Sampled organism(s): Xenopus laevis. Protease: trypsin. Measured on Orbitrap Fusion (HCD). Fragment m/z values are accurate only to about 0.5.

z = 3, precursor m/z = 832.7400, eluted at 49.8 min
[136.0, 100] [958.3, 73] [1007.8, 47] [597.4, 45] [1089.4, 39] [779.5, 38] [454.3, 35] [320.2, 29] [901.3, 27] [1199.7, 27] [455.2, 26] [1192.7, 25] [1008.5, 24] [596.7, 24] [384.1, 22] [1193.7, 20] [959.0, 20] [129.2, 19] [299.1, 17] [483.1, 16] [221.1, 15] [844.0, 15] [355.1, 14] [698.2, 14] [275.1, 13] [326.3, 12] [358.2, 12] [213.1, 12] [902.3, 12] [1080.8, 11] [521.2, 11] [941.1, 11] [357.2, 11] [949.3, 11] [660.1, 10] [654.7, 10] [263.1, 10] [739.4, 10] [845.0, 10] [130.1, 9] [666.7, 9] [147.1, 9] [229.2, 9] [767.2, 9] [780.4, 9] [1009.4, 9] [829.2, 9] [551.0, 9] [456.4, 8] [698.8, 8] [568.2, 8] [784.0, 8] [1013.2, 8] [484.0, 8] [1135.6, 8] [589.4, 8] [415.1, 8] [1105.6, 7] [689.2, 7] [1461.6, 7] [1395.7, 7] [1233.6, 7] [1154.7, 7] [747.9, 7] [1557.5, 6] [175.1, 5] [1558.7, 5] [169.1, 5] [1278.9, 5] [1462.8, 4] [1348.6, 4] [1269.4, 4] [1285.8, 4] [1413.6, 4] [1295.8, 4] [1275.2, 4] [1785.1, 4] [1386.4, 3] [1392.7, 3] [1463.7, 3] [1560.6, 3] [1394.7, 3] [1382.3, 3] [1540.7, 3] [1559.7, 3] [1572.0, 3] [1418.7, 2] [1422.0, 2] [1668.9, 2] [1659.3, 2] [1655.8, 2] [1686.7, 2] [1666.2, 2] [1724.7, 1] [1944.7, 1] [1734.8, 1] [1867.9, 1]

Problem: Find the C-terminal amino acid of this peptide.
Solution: The residue is lysine (K).

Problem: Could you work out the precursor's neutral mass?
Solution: It comes to 2495.198 Da, via (m/z − 1.00728) × 3.

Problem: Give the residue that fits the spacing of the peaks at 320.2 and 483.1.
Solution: Observed 162.9, residue mass 163.1, matched to tyrosine (Y).

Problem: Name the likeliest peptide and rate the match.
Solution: VGYYVNNEYSDPELRENPPLK [very high]

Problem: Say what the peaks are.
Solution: 129.2 -> a2 or y1-H2O, 136.0 -> immonium Y, 147.1 -> y1, 320.2 -> b3, 357.2 -> y3, 454.3 -> y4, 483.1 -> b4, 568.2 -> y5, 596.7 -> y10++, 654.7 -> y11++, 698.2 -> y12++, 779.5 -> y13++, 844.0 -> y14++, 901.3 -> y15++, 958.3 -> y16++, 1007.8 -> y17++, 1089.4 -> y18++, 1192.7 -> y10, 1193.7 -> y10 isotope, 1394.7 -> y12, 1540.7 -> y13-NH3, 1686.7 -> y14

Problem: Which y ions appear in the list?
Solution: y1, y3, y4, y5, y10, y11, y12, y13, y14, y15, y16, y17 and y18.

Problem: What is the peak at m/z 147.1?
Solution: m/z 147.1 is y1: the last residue (K), charge 1+.